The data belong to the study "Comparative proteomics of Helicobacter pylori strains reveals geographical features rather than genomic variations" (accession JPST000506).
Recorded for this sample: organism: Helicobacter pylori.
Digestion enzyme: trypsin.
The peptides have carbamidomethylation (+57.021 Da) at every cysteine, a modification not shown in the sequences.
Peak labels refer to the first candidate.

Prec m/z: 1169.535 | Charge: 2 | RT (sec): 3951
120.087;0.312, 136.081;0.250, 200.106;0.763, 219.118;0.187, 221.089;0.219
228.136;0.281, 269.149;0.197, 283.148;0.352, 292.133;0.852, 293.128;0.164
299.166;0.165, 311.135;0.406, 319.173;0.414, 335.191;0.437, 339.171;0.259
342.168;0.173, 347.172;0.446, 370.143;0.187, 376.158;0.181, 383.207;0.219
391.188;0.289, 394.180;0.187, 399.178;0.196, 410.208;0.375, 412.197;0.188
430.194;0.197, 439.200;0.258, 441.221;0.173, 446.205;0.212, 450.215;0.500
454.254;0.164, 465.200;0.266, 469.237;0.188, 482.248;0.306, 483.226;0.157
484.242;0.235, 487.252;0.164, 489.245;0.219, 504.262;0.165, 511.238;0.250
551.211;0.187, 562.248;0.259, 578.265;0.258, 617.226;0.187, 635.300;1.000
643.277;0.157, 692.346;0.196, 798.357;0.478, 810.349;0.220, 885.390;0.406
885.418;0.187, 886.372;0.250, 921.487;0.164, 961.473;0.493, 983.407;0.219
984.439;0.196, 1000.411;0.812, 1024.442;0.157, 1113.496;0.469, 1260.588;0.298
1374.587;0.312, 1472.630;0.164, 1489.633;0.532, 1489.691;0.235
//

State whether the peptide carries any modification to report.
Yes, namely deamidation on N13.

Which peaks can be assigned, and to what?
m/z 335.19: y_3 +TSK
m/z 450.22: y_4 +D
m/z 635.30: y_6 +GQ
m/z 798.36: y_7 +Y
m/z 885.39: y_8 +S
m/z 1000.41: y_9 +N[Deamidated]
m/z 1113.50: y_10 +I
m/z 1260.59: y_11 +F
m/z 200.11: b_3 +GAA
m/z 347.17: b_4 +F
m/z 983.41: y_9-NH3
m/z 319.17: a_4
m/z 376.16: internal-NNF
m/z 489.25: internal-INNF

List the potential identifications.
GAAFYQVINNFIN[Deamidated]SYGQDTSK (0.98)

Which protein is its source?
TonB-dependent receptor (EC547_05170, A0AB37UZX8, Helicobacter pylori), residues 670 to 690 (shared; other genes: 39).

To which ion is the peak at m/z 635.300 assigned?
The peak at m/z 635.300 is the ion y_6, which here means the last 6 residues (GQDTSK), charge 1+.